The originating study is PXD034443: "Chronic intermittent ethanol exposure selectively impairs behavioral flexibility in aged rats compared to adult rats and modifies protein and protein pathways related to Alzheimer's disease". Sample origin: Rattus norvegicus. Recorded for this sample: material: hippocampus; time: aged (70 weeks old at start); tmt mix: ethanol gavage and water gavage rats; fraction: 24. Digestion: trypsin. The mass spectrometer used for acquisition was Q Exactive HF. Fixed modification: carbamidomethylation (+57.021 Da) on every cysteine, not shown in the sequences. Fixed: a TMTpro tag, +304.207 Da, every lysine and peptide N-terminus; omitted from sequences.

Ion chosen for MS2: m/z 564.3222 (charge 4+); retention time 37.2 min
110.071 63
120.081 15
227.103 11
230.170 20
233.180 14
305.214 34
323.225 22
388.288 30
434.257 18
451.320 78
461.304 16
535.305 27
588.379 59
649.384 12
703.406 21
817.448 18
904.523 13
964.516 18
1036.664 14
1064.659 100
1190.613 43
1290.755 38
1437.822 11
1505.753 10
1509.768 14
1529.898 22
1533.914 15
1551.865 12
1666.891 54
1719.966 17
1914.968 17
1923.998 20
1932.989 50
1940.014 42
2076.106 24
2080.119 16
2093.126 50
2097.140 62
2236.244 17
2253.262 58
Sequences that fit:
  ETPKPEFNN[Deamidated]HK	0.98
Chemical formula: C83[13C]21H163N19[15N]6O29 | Calculated monoisotopic mass: 2253.2575 Da | Precursor error: +1.0 ppm | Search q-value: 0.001 | From protein: Ryanodine receptor 2 (Ryr2, B0LPN4) | Taxon: Rattus norvegicus
Ion assignments: {"immonium H": 110.071, "immonium F": 120.081, "int(PE)": 227.103, "cleaved tag": 305.214, "b1": 434.257, "y1": 451.320, "b2": 535.305, "y2": 588.379, "y3": 703.406, "y4": 817.448, "y5": 964.516, "a4": 1036.664, "b4": 1064.659, "y7": 1190.613, "b6": 1290.755, "b7": 1437.822, "b8": 1551.865, "b9": 1666.891, "y9": 1719.966}